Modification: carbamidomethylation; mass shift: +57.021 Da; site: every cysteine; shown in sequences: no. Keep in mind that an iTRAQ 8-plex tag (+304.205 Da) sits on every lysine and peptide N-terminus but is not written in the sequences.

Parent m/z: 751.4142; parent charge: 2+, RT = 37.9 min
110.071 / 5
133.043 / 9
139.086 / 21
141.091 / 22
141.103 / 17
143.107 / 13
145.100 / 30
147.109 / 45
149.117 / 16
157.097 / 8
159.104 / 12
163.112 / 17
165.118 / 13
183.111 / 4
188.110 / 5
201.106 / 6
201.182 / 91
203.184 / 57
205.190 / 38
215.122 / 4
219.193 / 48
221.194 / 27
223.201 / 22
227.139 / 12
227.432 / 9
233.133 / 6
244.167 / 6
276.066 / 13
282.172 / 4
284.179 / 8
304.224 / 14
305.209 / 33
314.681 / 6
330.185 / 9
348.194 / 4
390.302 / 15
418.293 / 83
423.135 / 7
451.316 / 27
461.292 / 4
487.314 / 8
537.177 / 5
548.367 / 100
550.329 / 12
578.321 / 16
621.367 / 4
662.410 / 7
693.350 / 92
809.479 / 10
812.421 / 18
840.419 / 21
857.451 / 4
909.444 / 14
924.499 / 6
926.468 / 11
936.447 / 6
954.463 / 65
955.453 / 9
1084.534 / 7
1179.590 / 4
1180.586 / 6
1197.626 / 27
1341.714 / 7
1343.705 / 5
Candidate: ICDFNPK
Match confidence: likely, 65%
Close rivals: LCDFNPK - long shot, 35%
Precursor neutral mass: 1500.814 Da
Ion assignments (top candidate):
451.316 y1
548.367 y2
662.410 y3
809.479 y4
924.499 y5
1084.534 y6
418.293 b1
578.321 b2
693.350 b3
840.419 b4
954.463 b5
936.447 b5-H2O
390.302 a1
550.329 a2
812.421 a4
926.468 a5
537.177 CDFN internal
133.043 Imm-C(cam)
305.209 whole tag

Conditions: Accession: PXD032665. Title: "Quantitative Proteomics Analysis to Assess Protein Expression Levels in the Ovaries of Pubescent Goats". This one is from Capra hircus. Sample conditions: strain: Anhui white goat; material: ovary; itraq mix: prepubertal and pubertal ovaries. The proteins were cleaved with trypsin. Measurements were performed with Q Exactive HF as the instrument.